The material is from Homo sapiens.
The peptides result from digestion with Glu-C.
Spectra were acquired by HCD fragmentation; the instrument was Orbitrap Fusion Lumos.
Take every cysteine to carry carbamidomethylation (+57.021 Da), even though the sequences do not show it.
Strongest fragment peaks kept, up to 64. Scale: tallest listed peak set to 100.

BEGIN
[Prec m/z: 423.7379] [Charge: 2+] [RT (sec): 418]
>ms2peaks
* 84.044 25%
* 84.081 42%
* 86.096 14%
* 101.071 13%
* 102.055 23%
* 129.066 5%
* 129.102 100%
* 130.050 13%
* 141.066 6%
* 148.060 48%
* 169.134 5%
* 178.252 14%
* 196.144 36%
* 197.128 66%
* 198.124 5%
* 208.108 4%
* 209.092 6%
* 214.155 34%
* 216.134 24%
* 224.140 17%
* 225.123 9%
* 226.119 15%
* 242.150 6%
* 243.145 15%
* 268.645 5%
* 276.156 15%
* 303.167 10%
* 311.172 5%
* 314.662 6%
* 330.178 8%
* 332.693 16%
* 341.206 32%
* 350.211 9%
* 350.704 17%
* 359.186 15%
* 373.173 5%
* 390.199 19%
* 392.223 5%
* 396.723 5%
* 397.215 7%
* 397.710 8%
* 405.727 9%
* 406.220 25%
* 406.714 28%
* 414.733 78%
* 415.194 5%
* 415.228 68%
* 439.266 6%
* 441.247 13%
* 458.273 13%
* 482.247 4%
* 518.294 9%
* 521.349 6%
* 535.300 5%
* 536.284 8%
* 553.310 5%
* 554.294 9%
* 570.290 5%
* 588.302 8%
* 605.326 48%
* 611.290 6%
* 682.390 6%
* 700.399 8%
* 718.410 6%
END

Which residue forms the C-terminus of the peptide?
Glutamate, symbol E.

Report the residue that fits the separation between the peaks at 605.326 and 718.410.
Subtraction gives 113.084, which matches the residue mass of leucine or isoleucine (L/I) (113.084).

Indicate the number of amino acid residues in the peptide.
7 residues long.

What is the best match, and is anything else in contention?
QLSKNKE
Reliability: near certain, 99%

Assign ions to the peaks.
148.060 (y1 +E); 276.156 (y2 +K); 390.199 (y3 +N); 518.294 (y4 +K); 605.326 (y5 +S); 303.167 (y5++); 718.410 (y6 +L); 242.150 (b2 +QL); 350.211 (b6++); 130.050 (y1-H2O); 373.173 (y3-NH3); 588.302 (y5-NH3); 700.399 (y6-H2O); 350.704 (y6-H2O++); 224.140 (b2-H2O); 225.123 (b2-NH3); 311.172 (b3-H2O); 439.266 (b4-H2O); 553.310 (b5-H2O); 554.294 (b5-NH3); 682.390 (b6-NH3); 341.206 (b6-H2O++); 101.071 (a1); 214.155 (a2); 414.733 (p-H2O++); 415.228 (p-NH3++); 198.124 (int SK-H2O); 216.134 (int SK); 243.145 (int KN); 330.178 (int SKN); 458.273 (int SKNK); 84.044 (imm(E-H2O)); 84.081 (imm(K-NH3)); 86.096 (imm(L/I)); 102.055 (imm(E))